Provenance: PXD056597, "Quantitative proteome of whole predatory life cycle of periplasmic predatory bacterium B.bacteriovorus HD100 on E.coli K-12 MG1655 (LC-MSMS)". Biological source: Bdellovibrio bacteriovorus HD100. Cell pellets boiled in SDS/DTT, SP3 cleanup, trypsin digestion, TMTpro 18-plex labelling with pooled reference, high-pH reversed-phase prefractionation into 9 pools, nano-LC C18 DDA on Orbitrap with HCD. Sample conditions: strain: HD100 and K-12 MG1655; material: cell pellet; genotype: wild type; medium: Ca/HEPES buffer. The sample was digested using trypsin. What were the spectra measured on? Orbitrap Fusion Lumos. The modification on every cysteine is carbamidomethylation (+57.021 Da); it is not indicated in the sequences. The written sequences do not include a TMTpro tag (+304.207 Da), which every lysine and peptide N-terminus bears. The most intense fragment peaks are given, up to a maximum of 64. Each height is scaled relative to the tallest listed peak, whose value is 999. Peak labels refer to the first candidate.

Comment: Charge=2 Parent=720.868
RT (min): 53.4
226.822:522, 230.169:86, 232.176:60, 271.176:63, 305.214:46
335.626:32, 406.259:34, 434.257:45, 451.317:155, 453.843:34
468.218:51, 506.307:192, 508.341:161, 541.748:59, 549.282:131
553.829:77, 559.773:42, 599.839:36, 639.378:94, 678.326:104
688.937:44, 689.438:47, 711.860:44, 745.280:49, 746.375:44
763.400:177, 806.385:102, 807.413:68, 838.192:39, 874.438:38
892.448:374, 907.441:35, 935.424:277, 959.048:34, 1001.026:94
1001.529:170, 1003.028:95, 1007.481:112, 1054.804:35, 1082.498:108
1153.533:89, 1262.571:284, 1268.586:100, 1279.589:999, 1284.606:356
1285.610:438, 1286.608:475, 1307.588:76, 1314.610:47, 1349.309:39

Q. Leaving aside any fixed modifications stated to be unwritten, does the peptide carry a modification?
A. No, nothing to report.

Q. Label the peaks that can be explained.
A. {"271.18": "y2-NH3", "305.21": "cleaved tag", "406.26": "a1", "434.26": "b1", "506.31": "y4", "549.28": "b2", "678.33": "b3", "711.86": "prec-H2O^2", "746.38": "y6-NH3", "763.40": "y6", "806.39": "b4", "874.44": "y7-H2O", "892.45": "y7", "935.42": "b5", "1007.48": "y8", "1082.50": "b6", "1153.53": "b7"}

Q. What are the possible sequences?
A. EDEQEFALR [0.99]

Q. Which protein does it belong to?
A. GTP cyclohydrolase FolE2 (folE2, Q6MKE9), residues 240 to 248.

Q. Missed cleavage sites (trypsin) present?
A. Zero missed sites.

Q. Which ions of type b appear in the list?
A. b1, b2, b3, b4, b5, b6 and b7.